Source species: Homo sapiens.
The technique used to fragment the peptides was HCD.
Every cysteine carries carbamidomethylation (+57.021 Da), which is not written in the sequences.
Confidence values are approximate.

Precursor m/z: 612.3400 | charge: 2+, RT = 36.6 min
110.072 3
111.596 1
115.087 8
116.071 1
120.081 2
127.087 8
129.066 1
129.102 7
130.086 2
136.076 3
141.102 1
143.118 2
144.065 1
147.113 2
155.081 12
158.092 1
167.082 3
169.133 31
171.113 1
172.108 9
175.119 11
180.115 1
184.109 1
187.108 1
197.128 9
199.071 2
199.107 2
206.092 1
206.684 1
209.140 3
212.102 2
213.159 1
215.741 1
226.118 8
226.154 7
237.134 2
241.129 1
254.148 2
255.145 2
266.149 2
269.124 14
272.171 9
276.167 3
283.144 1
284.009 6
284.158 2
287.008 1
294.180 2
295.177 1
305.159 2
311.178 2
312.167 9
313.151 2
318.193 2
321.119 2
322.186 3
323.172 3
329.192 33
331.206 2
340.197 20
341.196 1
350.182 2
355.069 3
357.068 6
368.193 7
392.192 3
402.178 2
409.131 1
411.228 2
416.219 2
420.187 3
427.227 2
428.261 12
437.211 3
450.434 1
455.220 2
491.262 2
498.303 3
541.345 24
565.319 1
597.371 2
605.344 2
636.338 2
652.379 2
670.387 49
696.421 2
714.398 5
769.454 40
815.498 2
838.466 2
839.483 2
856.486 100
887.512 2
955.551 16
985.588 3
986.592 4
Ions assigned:
127.087 internal GP-CO
155.081 internal GP
158.092 y1-NH3
169.133 internal PV-CO
175.119 y1
187.108 internal VS
197.128 internal PV
212.102 internal GGP
213.159 internal LV
241.129 a4
254.148 internal GPV
255.145 y2-NH3
266.149 internal PVS-H2O
269.124 b4
272.171 y2
284.158 internal PVS
312.167 y3-NH3
329.192 y3
340.197 a5
350.182 b5-H2O
368.193 b5
427.227 a6
428.261 y4
437.211 b6-H2O
455.220 b6
541.345 y5
652.379 y6-H2O
670.387 y6
769.454 y7
856.486 y8
955.551 y9
Shortlist:
  GGGPVSVELVGPR (prob. 0.99)
Modified residues: none
Elemental formula: C53H90N16O17
Theoretical neutral mass: 1222.6670 Da
Precursor error: -1.3 ppm
Share of listed intensity explained: 72%
Cleavages seen: 9 of 12
Source protein: Immunoglobulin superfamily member 8 (IGSF8, Q969P0)
Location: 513-525
Protein's organism: Homo sapiens
Measured neutral mass: 1222.665 Da
Order not shown by the fragments: G1-P4